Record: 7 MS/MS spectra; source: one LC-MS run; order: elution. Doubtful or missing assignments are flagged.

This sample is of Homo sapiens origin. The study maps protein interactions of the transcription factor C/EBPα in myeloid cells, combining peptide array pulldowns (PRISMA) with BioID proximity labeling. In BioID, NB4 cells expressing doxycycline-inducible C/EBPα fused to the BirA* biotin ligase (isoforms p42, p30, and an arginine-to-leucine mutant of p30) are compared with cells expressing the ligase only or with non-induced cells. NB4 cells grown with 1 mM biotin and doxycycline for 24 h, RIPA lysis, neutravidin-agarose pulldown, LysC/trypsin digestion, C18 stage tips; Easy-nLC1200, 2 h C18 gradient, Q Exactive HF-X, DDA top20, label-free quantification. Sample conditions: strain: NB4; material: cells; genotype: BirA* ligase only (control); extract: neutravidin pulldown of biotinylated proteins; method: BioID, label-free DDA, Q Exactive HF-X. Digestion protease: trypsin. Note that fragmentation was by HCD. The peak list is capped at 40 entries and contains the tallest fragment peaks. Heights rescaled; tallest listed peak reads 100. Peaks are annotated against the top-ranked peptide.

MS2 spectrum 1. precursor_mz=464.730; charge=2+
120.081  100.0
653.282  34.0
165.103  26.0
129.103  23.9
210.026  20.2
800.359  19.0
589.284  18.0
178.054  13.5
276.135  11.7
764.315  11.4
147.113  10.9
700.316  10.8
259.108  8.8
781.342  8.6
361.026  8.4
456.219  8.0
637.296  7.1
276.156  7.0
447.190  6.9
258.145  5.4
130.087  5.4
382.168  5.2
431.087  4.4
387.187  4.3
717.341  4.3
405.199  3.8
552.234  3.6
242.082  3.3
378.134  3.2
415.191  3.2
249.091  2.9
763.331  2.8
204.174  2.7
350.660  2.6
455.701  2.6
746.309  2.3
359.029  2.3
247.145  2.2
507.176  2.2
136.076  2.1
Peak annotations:
147.11  y1+
637.30  y5+
800.36  y6+
129.10  y1-H2O+
130.09  y1-NH3+
456.22  p-NH3++
136.08  immonium Y
Rank 1: KYNW[Dioxidation]SAK (0.35); else QGQTHTEK (0.30)
More than one sequence is compatible with the scan.

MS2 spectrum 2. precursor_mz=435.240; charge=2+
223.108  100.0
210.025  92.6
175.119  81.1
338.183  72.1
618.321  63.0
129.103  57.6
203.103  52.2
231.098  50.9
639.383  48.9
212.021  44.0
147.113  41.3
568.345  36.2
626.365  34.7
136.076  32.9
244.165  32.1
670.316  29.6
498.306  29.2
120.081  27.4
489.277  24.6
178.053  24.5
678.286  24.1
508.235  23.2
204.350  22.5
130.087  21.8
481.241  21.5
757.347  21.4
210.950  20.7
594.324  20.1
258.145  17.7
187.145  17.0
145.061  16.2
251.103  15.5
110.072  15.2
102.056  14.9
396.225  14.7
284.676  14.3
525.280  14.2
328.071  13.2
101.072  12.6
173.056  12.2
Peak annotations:
147.11  y1+
481.24  b4+
594.32  b5+
129.10  y1-H2O+
130.09  y1-NH3+
258.15  y2-H2O+
187.15  a2+
102.06  immonium E
110.07  immonium H
Rank 1: TIHELEK (0.70)

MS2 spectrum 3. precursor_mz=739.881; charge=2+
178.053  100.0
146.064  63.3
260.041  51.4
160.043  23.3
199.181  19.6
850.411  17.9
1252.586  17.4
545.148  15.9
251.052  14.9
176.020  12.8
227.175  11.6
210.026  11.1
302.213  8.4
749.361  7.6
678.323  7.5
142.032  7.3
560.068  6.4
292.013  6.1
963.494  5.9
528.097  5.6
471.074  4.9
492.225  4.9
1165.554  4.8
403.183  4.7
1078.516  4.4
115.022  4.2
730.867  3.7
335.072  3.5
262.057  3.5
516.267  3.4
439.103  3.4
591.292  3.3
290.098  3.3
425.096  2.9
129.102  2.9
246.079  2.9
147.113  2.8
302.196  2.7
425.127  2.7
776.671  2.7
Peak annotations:
147.11  y1+
492.23  y4+
591.29  y5+
678.32  y6+
749.36  y7+
850.41  y8+
963.49  y9+
1078.52  y10+
1165.55  y11+
1252.59  y12+
227.18  b2+
516.27  b5+
129.10  y1-H2O+
199.18  a2+
290.10  int(SSD)
403.18  int(LSSD)
Rank 1: LLSSDITASVNC[Carbamidomethyl]AK (0.99)
Chemical formula: C61H107N17O23S
Explained intensity: 25%
Specificity: one end was not made by the enzyme

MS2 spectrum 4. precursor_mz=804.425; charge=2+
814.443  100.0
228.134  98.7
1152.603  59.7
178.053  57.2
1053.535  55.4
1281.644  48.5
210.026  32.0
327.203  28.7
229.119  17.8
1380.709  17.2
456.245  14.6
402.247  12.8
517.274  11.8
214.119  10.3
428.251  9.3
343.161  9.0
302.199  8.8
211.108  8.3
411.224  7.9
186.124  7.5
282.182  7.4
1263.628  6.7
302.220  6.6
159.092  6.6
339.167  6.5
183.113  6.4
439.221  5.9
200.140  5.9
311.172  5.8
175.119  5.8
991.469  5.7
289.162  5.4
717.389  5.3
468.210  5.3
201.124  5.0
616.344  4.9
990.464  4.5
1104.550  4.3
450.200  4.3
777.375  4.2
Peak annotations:
175.12  y1+
289.16  y2+
402.25  y3+
517.27  y4+
616.34  y5+
717.39  y6+
814.44  y7+
1053.54  y10+
1152.60  y11+
1281.64  y12+
1380.71  y13+
228.13  b2+
327.20  b3+
456.25  b4+
1263.63  y12-H2O+
211.11  b2-NH3+
439.22  b4-NH3+
777.38  b8-NH3+
200.14  a2+
428.25  a4+
183.11  int(TV-H2O)
186.12  int(NV-CO)
201.12  int(TV)
214.12  int(NV)
229.12  int(VE)
339.17  int(VD[Dehydrated]AA)
343.16  int(NVE)
Rank 1: LNVEVD[Dehydrated]AAPTVDLNR (0.85)
Chemical formula: C69H114N20O24
Explained intensity: 79%

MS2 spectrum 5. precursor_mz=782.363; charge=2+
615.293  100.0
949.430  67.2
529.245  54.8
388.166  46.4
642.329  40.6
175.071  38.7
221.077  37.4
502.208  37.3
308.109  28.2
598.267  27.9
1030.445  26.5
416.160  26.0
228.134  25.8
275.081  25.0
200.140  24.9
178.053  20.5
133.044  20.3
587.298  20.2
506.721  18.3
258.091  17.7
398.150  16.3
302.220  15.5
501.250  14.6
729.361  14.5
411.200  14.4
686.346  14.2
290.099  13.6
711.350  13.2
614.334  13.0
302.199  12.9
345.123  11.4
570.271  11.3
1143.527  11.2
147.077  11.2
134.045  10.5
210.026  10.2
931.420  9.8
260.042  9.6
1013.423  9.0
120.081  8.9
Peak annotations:
134.05  y1+
221.08  y2+
308.11  y3+
949.43  y9+
228.13  b2+
388.17  b3+
502.21  b4+
615.29  b5+
1030.45  b9+
1143.53  b10+
290.10  y3-H2O+
931.42  y9-H2O+
598.27  b5-NH3+
1013.42  b9-NH3+
200.14  a2+
587.30  a5+
147.08  int(SS-CO)
175.07  int(SS)
258.09  int(PC[Carbamidomethyl])
275.08  int(C[Carbamidomethyl]N)
345.12  int(PC[Carbamidomethyl]S)
416.16  int(PC[Carbamidomethyl]SA)
501.25  int(LC[Carbamidomethyl]NI)
529.25  int(PC[Carbamidomethyl]SAL)
642.33  int(PC[Carbamidomethyl]SALL)
133.04  immonium C(cam)
Rank 1: NLC[Carbamidomethyl]NIPC[Carbamidomethyl]SALLSSD (0.99)
Chemical formula: C63H106N18O24S2
Explained intensity: 80%
Specificity: one end was not made by the enzyme

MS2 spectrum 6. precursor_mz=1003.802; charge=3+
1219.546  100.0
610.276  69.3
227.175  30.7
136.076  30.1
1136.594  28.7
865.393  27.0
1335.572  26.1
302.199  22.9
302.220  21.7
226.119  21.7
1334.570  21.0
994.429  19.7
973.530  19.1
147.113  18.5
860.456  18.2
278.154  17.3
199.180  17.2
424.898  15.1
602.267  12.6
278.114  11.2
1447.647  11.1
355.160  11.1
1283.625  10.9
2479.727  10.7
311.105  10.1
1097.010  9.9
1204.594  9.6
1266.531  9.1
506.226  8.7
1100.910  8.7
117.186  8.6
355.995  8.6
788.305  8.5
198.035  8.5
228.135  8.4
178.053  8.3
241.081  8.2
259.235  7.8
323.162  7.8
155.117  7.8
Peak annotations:
147.11  y1+
278.15  y2+
865.39  y8+
994.43  y9+
1219.55  y11+
610.28  y11++
1334.57  y12+
1447.65  y13+
227.18  b2+
860.46  b9+
973.53  b10+
1136.59  b11+
1283.63  b12+
199.18  a2+
226.12  int(PQ)
228.14  int(NL)
278.11  int(YN)
311.11  int(YM[Oxidation])
355.16  int(PQE)
506.23  int(YNLD)
136.08  immonium Y
1335.57  y12+ isotope
Rank 1: LLVGAADGYLYM[Oxidation]YNLDPQEGGEC[Carbamidomethyl]ALMK picked at isotope +2 (0.75); else LLVGAADGYLYM[Oxidation]YN[Deamidated]LDPQEGGEC[Carbamidomethyl]ALMK picked at isotope +1 (0.10)
The extra dalton could be deamidation or an isotope peak.

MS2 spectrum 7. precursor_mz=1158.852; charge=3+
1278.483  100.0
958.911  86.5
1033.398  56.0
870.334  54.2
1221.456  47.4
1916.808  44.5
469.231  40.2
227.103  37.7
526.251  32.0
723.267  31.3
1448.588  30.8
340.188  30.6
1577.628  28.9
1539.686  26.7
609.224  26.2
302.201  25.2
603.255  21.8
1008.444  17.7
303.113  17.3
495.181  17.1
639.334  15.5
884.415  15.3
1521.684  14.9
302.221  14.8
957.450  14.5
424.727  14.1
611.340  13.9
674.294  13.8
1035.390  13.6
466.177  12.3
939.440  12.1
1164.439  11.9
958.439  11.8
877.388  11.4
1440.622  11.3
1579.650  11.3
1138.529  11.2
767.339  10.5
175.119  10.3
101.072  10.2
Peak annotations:
175.12  y1+
495.18  y3+
609.22  y4+
723.27  y5+
870.33  y6+
1033.40  y7+
1164.44  y8+
1221.46  y9+
1278.48  y10+
1448.59  y12+
1577.63  y13+
603.26  b6+
674.29  b7+
1138.53  b11+
1440.62  b14+
1539.69  b15+
957.45  b10-H2O+
958.44  b10-NH3+
1521.68  b15-H2O+
303.11  int(C[Carbamidomethyl]AA)
466.18  int(YC[Carbamidomethyl]AA)
101.07  immonium Q
Rank 1: SMQQGAATTVYC[Carbamidomethyl]AAVP[Oxidation]ELEGLGGMYFNNC[Carbamidomethyl]C[Carbamidomethyl]R picked at isotope +3 (0.75); else SM[Oxidation]QQGAATTVYC[Carbamidomethyl]AAVPELEGLGGMYFNNC[Carbamidomethyl]C[Carbamidomethyl]R picked at isotope +3 (0.15)
The peaks do not settle the modification site.